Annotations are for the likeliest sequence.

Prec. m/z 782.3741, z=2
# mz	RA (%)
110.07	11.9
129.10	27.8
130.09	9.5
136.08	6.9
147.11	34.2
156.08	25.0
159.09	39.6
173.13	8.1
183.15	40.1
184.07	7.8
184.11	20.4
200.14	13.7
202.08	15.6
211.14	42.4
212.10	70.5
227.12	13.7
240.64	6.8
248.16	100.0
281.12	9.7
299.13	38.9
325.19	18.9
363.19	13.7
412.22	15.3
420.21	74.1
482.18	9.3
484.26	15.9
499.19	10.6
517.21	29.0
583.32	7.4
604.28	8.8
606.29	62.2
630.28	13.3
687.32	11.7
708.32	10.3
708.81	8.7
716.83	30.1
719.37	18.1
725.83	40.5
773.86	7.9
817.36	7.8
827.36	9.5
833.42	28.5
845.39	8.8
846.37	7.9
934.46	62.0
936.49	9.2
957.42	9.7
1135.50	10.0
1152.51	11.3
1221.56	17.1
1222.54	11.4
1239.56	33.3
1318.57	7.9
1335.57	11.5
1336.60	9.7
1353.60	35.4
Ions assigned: 147.11 y1, 248.16 y2, 363.19 y3, 420.21 y4, 606.29 y5, 719.37 y6, 833.42 y7, 934.46 y8, 1239.56 y10, 1353.60 y11, 725.83 y12^2, 211.14 b2, 325.19 b3, 412.22 b4, 630.28 b5, 129.10 y1-H2O, 130.09 y1-NH3, 1135.50 y9-NH3, 1221.56 y10-H2O, 1222.54 y10-NH3, 716.83 y12-H2O^2, 827.36 b7-H2O, 183.15 a2, 773.86 precursor-NH3^2, 184.11 internal-PN-CO, 202.08 internal-NS, 212.10 internal-PN, 281.12 internal-PNS-H2O, 299.13 internal-PNS, 517.21 internal-PNSW[+31.9898], 159.09 imm(W)
First choice: LPNSW[+31.9898]TNLWGDTK (0.90)
Modified residues: dioxidation on W5; Elemental formula: C70H102N18O23; Mass error: -1.8 ppm; Bond coverage: 12 of 12; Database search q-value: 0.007; Precursor neutral mass: 1562.734 Da

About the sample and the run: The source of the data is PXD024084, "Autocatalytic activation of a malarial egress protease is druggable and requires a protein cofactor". The sample is from Plasmodium falciparum 3D7. Proteolysis was carried out with trypsin. Acquisition details: instrument Orbitrap Fusion Lumos, fragmentation HCD.